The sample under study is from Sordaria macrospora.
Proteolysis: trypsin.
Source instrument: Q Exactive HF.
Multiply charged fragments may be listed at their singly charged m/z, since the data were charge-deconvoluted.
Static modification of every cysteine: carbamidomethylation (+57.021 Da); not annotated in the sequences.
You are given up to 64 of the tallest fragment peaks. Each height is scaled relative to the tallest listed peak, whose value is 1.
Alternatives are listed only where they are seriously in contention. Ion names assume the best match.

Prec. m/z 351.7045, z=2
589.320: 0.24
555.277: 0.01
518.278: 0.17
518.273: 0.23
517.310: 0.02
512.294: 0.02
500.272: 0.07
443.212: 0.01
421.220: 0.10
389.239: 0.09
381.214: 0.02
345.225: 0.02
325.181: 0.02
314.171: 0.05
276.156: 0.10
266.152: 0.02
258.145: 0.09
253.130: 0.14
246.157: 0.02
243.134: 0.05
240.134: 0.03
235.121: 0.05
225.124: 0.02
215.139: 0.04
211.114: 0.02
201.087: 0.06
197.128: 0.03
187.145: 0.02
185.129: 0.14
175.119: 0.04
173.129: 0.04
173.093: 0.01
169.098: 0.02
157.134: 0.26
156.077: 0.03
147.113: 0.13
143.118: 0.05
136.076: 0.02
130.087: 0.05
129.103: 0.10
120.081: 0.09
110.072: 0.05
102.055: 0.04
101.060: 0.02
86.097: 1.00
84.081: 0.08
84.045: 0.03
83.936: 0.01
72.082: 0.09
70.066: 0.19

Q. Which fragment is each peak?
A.
156.077 → y1+ +H
253.130 → y2+ +P
421.220 → y4+ +PA
211.114 → y4++
518.273 → y5+ +P
185.129 → b2+ +IA
235.121 → y2-H2O+
157.134 → a2+
169.098 → int AP
266.152 → int APP
70.066 → Imm-P
86.097 → Imm-L/I
110.072 → Imm-H

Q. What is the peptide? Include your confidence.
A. IAPPAPH
How sure: fairly confident, 90%

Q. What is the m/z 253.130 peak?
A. The signal at m/z 253.130 is annotated y2+: the last 2 residues (PH), charge 1+.

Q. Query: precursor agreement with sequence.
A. Against the calculated m/z of 351.7003, the error is +11.9 ppm.